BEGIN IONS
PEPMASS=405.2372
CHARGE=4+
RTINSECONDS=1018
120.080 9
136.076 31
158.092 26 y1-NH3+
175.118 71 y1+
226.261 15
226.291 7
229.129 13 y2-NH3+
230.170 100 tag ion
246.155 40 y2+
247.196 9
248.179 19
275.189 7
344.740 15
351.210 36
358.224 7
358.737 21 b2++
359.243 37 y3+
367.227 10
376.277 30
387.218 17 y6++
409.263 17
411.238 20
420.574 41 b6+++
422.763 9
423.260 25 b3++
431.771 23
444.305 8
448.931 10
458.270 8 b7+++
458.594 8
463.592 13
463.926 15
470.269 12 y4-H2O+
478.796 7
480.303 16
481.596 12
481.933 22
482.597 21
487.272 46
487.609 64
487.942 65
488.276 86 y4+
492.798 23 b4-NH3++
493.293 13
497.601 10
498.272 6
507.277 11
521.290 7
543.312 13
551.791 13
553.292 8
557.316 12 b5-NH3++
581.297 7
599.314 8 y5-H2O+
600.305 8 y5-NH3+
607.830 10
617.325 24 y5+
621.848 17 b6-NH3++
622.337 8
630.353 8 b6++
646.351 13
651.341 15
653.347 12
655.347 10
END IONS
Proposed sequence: [TMT6plex]-EK[TMT6plex]EREEIAR (99%)
Molecular formula: C63[13C]8H122N18[15N]2O22
Calculated mass: 1616.9252 Da
Share of listed intensity explained: 45%
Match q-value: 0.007
Species: Homo sapiens
Neutral mass: 1616.920 Da
Residues whose order the peaks leave open: E1-K2

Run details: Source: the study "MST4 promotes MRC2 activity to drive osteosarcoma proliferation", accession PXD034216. This one is from Homo sapiens. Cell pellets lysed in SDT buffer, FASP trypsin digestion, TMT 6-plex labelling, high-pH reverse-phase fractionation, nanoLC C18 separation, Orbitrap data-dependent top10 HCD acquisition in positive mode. Recorded for this sample: strain: SaOS-2; material: osteosarcoma cells; tmt mix: MST4 overexpression and empty vector control, three replicates each. Digested with trypsin. Spectra were recorded on Orbitrap Fusion using HCD fragmentation.